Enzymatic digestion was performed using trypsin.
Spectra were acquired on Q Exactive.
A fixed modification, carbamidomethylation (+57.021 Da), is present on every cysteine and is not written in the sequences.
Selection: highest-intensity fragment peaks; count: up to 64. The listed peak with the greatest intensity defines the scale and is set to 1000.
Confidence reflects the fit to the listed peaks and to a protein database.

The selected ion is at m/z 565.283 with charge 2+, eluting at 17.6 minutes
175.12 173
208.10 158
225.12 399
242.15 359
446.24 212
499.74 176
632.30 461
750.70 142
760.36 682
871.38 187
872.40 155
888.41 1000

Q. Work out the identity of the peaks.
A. y1 (175.12) | y4 (446.24) | y6 (632.30) | y8 (760.36) | y9 (888.41) | b2 (242.15) | y9-NH3 (871.38) | y10-H2O^2 (499.74) | b2-NH3 (225.12)

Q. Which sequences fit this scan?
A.
1. LQQGAGEAAER | secure

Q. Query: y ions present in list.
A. y1, y4, y6, y8 and y9.

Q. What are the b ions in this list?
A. b2.

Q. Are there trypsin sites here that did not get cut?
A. No.